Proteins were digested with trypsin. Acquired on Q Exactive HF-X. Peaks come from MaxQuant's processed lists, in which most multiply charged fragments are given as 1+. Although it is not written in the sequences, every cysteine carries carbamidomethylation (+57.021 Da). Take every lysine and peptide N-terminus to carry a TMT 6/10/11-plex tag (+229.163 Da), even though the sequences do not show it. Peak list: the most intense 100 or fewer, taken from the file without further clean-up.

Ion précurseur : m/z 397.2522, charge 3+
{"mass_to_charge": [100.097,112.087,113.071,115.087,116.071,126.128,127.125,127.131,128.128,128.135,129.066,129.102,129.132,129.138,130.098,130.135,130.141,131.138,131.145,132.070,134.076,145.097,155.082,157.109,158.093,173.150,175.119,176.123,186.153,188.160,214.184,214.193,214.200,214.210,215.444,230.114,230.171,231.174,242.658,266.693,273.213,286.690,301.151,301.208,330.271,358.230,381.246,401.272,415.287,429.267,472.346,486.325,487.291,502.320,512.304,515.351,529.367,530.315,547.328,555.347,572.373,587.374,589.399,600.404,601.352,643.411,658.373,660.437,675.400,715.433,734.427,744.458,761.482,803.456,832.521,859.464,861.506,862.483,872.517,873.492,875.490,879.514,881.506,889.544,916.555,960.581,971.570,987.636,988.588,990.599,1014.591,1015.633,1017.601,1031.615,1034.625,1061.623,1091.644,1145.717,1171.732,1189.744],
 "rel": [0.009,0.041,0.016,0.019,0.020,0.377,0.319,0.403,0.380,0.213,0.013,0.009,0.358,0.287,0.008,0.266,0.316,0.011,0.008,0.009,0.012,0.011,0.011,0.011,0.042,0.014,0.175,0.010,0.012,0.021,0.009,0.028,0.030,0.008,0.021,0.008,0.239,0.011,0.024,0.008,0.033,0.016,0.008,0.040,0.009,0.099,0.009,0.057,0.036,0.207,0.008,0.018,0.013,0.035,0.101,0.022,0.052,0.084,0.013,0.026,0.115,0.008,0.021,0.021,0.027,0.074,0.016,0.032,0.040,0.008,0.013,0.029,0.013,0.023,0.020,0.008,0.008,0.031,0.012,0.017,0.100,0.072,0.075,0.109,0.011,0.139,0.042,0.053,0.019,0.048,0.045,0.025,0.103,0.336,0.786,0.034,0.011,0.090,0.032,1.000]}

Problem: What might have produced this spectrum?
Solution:
- AGATAGKR 99%

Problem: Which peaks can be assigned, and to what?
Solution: y1 +R = 175.119, y2++ +K = 266.693, y3 +G = 589.399, y4 +A = 660.437, y5 +T = 761.482, y5++ = 381.246, y6 +A = 832.521, y7 +G = 889.544, b1 +A = 301.208, b2 +G = 358.230, b3 +A = 429.267, b4 +T = 530.315, b5 +A = 601.352, b6 +G = 658.373, b7 +K = 1015.633, y1-H2O = 157.109, y1-NH3 = 158.093, y2-NH3 = 515.351, y3-NH3 = 572.373, y3-NH3++ = 286.690, y4-NH3 = 643.411, y5-NH3 = 744.458, y7-NH3 = 872.517, b4-H2O = 512.304, a1 = 273.213, a3 = 401.272, a4 = 502.320, a7 = 987.636, precursor = 1189.744, GAT internal = 230.114, GATA internal = 301.151, AGK internal = 486.325, TAGK internal = 587.374, immonium R-NH3 = 112.087, cleaved tag = 230.171, reporter ion = 126.128, reporter ion = 127.125, reporter ion = 127.131, reporter ion = 128.128, reporter ion = 128.135, reporter ion = 129.132, reporter ion = 129.138, reporter ion = 130.135, reporter ion = 130.141, reporter ion = 131.138, reporter ion = 131.145, y1 isotope = 176.123, cleaved tag isotope = 231.174

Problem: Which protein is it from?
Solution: Histone H1.3 (H1-3, P16402), residues 27 to 34.

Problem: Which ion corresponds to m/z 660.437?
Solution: m/z 660.437 corresponds to y4, i.e. the last 4 residues (AGKR), charge 1+.